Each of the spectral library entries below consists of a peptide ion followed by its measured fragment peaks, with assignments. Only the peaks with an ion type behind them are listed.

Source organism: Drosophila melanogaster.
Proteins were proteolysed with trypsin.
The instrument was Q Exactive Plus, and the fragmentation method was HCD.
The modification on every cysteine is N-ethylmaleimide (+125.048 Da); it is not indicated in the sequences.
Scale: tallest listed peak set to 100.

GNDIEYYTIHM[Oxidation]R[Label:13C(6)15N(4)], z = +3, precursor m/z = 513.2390
110.072	17	H immonium
136.076	100	Y immonium
155.045	46	b2-NH3
172.072	74	b2
185.128	21	y1
201.124	75	int DI-CO
215.139	16	int TI
229.119	30	int DI
230.077	11	int ND
243.134	24	int IE
247.108	15	int YT-H2O
265.118	54	int YT
268.165	12	y2-CH4SO
269.088	21	b3-H2O
270.072	31	b3-NH3
275.103	11	int EY-H2O
287.099	77	b3
293.113	24	int EY
332.163	27	y2
342.181	20	y5(2+)
358.161	24	int DIE
383.156	11	b4-NH3
391.712	15	y6-CH4SO(2+)
405.224	34	y3-CH4SO
423.712	50	y6(2+)
469.222	70	y3
473.245	11	y7-CH4SO(2+)
505.243	55	y7(2+)
518.307	22	y4-CH4SO
537.765	17	y8-CH4SO(2+)
560.760	90	y8-H2O(2+)
569.766	73	y8(2+)
582.306	37	y4
619.355	49	y5-CH4SO
626.307	16	y9(2+)
651.822	11	y10-CH4SO(2+)
683.354	75	y5
683.820	21	y10(2+)
782.419	39	y6-CH4SO
846.417	60	y6
945.482	17	y7-CH4SO
1009.479	25	y7
1074.526	10	y8-CH4SO
1138.523	12	y8
Assignment confidence: 0.99